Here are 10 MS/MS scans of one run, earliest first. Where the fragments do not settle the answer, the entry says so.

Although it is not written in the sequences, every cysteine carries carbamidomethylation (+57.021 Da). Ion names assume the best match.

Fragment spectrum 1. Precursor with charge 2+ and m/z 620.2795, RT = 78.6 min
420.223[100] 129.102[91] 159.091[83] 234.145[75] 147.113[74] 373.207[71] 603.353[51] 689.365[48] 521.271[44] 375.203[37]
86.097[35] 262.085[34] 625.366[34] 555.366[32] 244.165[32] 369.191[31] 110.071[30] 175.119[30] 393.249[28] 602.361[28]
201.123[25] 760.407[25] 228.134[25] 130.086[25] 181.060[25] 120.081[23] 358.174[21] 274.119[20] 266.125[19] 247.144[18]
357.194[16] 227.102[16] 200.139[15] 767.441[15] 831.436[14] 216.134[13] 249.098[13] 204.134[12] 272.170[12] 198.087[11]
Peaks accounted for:
129.10  y1-H2O
147.11  y1
689.37  y6
86.10  imm L/I
625.37  y6-CH4SO
760.41  y7
130.09  y1-NH3
767.44  y8-CH4SO
831.44  y8
204.13  y2
Peptide matches:
1. NMM(diox)AAPLM(ox)QGK (prob. 0.85)
2. NM(diox)MAAPLM(ox)QGK (prob. 0.05)
Theoretical neutral mass: 1238.5458 Da; Bond coverage: 5 of 10; Residues whose order the peaks leave open: N1-M3, P6-Q9

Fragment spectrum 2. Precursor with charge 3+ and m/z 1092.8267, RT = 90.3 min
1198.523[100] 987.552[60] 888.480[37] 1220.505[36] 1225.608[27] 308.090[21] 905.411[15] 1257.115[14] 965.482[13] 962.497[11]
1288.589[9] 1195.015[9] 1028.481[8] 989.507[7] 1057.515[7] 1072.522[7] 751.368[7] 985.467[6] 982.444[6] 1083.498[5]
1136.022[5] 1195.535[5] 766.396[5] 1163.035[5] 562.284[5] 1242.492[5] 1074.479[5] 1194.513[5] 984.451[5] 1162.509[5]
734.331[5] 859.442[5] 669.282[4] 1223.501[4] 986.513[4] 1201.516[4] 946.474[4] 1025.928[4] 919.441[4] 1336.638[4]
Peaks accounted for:
1225.61  y12
1257.12  y25++
1057.52  y10
1072.52  y21++
1074.48  b22++
1025.93  b21++
Peptide matches:
1. SSDGEESAPSGQPSDKPHAADPAPESGGKEEPK isolated at M+1 (prob. 0.60)

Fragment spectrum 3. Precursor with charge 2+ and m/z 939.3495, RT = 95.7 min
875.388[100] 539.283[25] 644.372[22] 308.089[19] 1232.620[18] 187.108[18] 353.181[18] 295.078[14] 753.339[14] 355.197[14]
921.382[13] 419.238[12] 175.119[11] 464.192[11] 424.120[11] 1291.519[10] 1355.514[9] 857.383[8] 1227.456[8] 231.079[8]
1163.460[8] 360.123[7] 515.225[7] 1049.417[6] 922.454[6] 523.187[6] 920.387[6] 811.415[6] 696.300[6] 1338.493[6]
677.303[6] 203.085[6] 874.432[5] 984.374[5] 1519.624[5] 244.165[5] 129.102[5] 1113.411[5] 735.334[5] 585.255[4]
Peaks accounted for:
295.08  b2
175.12  y1
464.19  y3
424.12  b3
1291.52  y10-CH4SO
1355.51  y10
1227.46  y9
1163.46  y9-CH4SO
1049.42  y8-CH4SO
523.19  b4
1338.49  y10-NH3
677.30  y5
984.37  y7
1519.62  y12-CH4SO
1113.41  y8
Peptide matches:
1. MM(diox)EVQNECM(ox)NVCER (prob. 0.50)
2. M(diox)MEVQNECM(ox)NVCER (prob. 0.40)

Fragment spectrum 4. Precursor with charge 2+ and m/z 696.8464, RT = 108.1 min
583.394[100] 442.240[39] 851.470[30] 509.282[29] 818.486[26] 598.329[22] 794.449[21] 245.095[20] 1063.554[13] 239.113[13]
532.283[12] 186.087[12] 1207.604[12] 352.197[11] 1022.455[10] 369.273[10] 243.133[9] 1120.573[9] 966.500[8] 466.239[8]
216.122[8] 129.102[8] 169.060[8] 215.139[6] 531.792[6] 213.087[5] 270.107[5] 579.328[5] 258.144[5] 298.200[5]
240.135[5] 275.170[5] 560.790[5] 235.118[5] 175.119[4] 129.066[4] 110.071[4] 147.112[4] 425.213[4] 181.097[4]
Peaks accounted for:
442.24  y4
851.47  y9
598.33  y6
794.45  y8
1063.55  y11
532.28  y11++
186.09  b2
1207.60  y13
1120.57  y12
966.50  y10
169.06  b2-NH3
270.11  int GPD
560.79  y12++
175.12  y1
425.21  y4-NH3
Peptide matches:
1. GQSGPDGPVGVP(ox)GPR (prob. 0.70)

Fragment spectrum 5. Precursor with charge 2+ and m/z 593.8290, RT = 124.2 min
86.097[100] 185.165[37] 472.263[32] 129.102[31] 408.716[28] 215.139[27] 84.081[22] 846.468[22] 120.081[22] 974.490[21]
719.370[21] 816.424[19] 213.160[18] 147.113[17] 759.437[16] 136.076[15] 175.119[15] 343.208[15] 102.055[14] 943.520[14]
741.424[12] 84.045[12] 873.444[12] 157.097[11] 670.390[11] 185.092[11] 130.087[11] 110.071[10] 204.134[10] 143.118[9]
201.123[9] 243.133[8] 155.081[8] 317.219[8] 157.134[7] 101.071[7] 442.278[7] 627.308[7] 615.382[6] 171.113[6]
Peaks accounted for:
86.10  imm L/I
472.26  y11++
129.10  y1-H2O
215.14  a2
84.08  imm K-NH3
846.47  y10
147.11  y1
759.44  y9
102.06  imm E
943.52  y11
741.42  y9-H2O
84.05  imm E-H2O
157.10  int PS-CO
185.09  int PS
130.09  y1-NH3
204.13  y2
143.12  int GI-CO
243.13  b2
317.22  y3
615.38  y7
171.11  int GI
Peptide matches:
1. LEPSGSAGGILGK isolated at M+1 (prob. 0.99)
Theoretical neutral mass: 1184.6401 Da; Bond coverage: 7 of 12; Residues whose order the peaks leave open: L1-E2, G5-S6, A7-I10

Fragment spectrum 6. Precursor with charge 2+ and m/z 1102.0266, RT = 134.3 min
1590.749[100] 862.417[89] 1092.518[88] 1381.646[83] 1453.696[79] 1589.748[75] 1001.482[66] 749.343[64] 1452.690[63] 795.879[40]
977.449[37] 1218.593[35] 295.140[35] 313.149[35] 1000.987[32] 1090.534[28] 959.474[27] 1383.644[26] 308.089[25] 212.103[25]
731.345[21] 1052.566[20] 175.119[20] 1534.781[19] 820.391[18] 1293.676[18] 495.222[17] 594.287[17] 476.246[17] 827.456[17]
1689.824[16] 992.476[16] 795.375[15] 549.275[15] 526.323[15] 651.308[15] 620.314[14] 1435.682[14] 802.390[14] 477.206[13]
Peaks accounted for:
1590.75  y13 isotope
862.42  y7
1092.52  precursor-NH3++
1381.65  y11
1453.70  b13 isotope
1589.75  y13
1001.48  y17++ isotope
749.34  b7
1452.69  b13
795.88  y13++ isotope
977.45  y8
1218.59  y10
295.14  int PNT-H2O
313.15  int PNT
1000.99  y17++
1090.53  y9
212.10  int PN
731.35  b7-H2O
175.12  y1
820.39  b8
495.22  b5-H2O
594.29  b6-H2O
476.25  int AYQL
992.48  y17-NH3++
795.38  y13++
549.28  int PNTVH
620.31  int PNTVHA
1435.68  b13-NH3
802.39  b8-H2O
Peptide matches:
1. EAPNTVHAYQLDIGTQQCR isolated at M+2 (prob. 0.99)
Theoretical neutral mass: 2200.0331 Da; Bond coverage: 10 of 18; Residues whose order the peaks leave open: E1-A2, P3-V6, G14-C18

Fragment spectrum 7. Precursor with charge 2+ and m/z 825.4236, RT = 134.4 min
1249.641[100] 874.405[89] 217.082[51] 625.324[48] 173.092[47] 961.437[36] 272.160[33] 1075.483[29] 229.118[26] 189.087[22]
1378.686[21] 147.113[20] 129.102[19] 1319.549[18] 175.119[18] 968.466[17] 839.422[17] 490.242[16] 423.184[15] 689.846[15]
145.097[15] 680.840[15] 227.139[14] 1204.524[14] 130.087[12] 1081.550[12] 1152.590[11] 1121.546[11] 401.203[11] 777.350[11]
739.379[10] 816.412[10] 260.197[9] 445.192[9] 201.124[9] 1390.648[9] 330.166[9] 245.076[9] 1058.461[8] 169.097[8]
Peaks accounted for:
1249.64  y13
625.32  y13++
173.09  b2
272.16  b3
229.12  int VE
1378.69  y14
147.11  y1
129.10  y1-H2O
968.47  y10
689.85  y14++
145.10  a2
680.84  y14-H2O++
130.09  y1-NH3
1081.55  y11
1152.59  y12
401.20  b4
739.38  y15++
816.41  precursor-H2O++
260.20  y2
201.12  int SL
1390.65  b15
169.10  int PA
Peptide matches:
1. TAVEPALEGSPTAGSLK, carrying a sodium ion in place of a proton (+21.982 Da) at an undetermined site (prob. 0.90)

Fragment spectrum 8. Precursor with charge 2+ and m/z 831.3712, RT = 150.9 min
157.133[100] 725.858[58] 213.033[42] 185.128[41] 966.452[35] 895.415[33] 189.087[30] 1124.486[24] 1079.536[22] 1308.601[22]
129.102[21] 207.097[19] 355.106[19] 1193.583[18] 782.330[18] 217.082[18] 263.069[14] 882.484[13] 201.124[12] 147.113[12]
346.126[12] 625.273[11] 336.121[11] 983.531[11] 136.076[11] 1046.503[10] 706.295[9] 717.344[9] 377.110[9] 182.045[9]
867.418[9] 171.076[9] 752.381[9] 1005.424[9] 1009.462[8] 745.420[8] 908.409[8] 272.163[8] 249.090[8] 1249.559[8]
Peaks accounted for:
157.13  a2
185.13  b2
966.45  b9
895.42  b8
189.09  y2-H2O
1079.54  b10
1308.60  b12
207.10  y2
1193.58  b11
217.08  int SE
263.07  int DM(ox)
201.12  int IS
346.13  int SEE
336.12  y3-H2O
377.11  int NDM(ox)
867.42  a8
272.16  b3
249.09  int M(ox)T
Peptide matches:
1. AISEELDHALNDM(ox)TS (prob. 0.99)
Theoretical neutral mass: 1660.7250 Da; Bond coverage: 8 of 14; Residues whose order the peaks leave open: A1-I2, E4-H8, T14-S15

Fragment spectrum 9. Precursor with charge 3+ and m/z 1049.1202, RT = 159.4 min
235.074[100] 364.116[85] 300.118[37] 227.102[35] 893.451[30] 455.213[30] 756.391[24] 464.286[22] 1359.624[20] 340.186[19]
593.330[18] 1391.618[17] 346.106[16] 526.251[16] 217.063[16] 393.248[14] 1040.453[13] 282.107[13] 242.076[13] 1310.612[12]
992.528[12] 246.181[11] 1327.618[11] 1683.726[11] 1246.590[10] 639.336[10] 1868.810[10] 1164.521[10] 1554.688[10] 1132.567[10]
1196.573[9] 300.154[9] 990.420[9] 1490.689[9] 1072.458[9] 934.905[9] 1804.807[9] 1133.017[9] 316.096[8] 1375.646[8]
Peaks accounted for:
235.07  b2
364.12  b3
300.12  b3-CH4SO
227.10  int EP
893.45  y7
455.21  int PEID
756.39  y6
464.29  y4
340.19  int PEI
593.33  y5
1391.62  y24++
346.11  b3-H2O
526.25  int PEIDA
217.06  b2-H2O
393.25  y3
246.18  y2
639.34  int PEIDAL
1164.52  y20++
300.15  int IDA
1072.46  y18++
Peptide matches:
1. M(ox)SEPEIDALM(diox)QGQEDENGMVHYEAFVK (prob. 0.20)
2. M(ox)SEPEIDALMQGQEDENGM(diox)VHYEAFVK (prob. 0.15)

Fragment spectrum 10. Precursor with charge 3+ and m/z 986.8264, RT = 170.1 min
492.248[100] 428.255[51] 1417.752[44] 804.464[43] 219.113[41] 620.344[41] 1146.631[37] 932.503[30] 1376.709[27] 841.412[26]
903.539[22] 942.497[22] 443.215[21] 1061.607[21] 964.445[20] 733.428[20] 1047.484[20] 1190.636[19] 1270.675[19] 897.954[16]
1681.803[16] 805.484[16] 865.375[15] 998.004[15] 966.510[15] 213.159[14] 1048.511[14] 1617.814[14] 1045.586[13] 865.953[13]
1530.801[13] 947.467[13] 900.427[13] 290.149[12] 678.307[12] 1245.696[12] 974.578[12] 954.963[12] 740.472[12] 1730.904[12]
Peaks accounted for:
492.25  y4
804.46  y7
219.11  b2
620.34  y5
1376.71  y13
903.54  y8
1061.61  y10
733.43  y6
1190.64  y11
290.15  b3
974.58  y9
740.47  y7-CH4SO
Peptide matches:
1. FAAGEEMLVTVLSAM(diox)GEESAVALKPM(ox)TK (prob. 0.30)
2. FAAGEEMLVTVLSAM(diox)GEESAVALKP(ox)MTK (prob. 0.05)

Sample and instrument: The sample derives from Danio rerio. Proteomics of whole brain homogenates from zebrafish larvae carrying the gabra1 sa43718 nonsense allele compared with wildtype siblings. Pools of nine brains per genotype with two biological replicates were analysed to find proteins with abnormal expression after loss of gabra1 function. Digestion protease: trypsin. The experiment used Q Exactive as its mass spectrometer.